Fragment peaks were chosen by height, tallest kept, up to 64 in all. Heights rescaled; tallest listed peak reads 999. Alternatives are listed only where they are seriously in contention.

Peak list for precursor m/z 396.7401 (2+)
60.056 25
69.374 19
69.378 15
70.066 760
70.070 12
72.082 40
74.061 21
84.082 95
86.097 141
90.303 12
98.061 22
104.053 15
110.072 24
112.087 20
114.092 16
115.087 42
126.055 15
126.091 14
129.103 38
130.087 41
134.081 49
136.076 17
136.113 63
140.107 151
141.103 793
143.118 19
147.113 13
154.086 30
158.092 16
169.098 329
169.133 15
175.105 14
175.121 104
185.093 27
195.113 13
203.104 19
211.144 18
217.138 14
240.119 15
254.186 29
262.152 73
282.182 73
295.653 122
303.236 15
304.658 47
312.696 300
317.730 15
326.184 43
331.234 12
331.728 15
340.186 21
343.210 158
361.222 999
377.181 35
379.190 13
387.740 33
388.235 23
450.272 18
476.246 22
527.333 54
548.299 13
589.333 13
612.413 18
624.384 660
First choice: APPK(prop)PAR (90%)
Modifications: propionylation on K4 | Elemental formula: C36H61N11O9 | Error: +0.3 ppm | Share of listed intensity explained: 74% | Backbone bonds with an ion: 5 of 6 | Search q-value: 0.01 | Protein match: Nucleolar and coiled-body phosphoprotein 1 (NOLC1, Q14978) | Position in protein: 198-204 | Species: Homo sapiens | Residues whose order the peaks leave open: P5-A6
Fragment assignments:
361.222 y6++
141.103 a2
70.066 immonium P
624.384 y5
169.098 b2
312.696 y5++
343.210 y3
175.121 y1
282.182 internal PK(prop)
527.333 y4
326.184 y3-NH3
387.740 precursor-H2O++
254.186 internal PK(prop)-CO
112.087 immonium R-NH3
450.272 b4
158.092 y1-NH3
195.113 internal PP

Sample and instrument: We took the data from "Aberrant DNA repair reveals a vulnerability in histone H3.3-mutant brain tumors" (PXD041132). The sample was sourced from Homo sapiens. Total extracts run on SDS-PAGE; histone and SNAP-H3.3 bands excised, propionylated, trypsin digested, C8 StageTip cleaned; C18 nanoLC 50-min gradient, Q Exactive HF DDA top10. The sample: strain: U2OS; material: cells (histone gel bands from total extract). Proteins were digested with trypsin. Instrument = Q Exactive HF; fragmentation = HCD.